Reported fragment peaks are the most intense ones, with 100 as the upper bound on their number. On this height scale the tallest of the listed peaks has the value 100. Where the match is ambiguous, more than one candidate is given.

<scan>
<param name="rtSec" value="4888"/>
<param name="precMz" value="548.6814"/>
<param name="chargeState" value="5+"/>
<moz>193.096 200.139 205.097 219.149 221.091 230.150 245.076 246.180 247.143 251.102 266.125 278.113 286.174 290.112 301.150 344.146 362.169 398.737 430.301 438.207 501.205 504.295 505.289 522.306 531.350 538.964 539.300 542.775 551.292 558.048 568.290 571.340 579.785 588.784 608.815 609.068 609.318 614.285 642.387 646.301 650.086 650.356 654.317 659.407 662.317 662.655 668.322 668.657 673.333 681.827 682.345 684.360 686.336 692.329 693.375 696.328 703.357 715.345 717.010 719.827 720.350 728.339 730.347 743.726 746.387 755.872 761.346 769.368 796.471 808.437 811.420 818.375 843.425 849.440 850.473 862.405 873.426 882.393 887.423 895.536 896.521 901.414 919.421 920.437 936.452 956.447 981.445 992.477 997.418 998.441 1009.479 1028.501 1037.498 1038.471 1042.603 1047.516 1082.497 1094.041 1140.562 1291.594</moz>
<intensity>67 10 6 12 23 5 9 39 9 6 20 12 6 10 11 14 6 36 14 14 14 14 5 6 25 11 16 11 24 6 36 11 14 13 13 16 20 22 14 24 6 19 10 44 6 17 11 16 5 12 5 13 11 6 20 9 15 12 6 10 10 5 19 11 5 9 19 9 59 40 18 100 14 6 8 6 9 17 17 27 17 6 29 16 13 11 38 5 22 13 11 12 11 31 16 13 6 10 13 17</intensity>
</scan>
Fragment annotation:
ion	m/z
y2	246.180
int(GYG)	278.113
int(TAI)	286.174
b3-H2O	290.112
int(QTA)	301.150
int(EDV)	344.146
int(DVF)	362.169
y7++	398.737
y4	430.301
int(HQTA)	438.207
int(NRDD)	501.205
y13+++	505.289
y5	531.350
y14+++	538.964
y14+++ iso1	539.300
y10++	571.340
y6-NH3	642.387
y6	659.407
y12++	693.375
y7	796.471
y21+++	811.420
y8	895.536
y9	1042.603
Candidate sequences:
- SGYGFINRDDTKEDVFVHQTAIVK (prob. 0.99)
Mods: none
Formula: C122H187N33O39
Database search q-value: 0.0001
Neutral mass: 2738.371 Da

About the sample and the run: Sample organism: Mytilus edulis. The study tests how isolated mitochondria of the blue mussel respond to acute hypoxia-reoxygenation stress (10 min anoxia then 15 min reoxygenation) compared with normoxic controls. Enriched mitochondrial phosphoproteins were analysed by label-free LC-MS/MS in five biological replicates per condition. Recorded for this sample: material: digestive gland mitochondria; extract: phosphoprotein enrichment; treatment: normoxic control. The digestion used trypsin. Instrument = Q Exactive.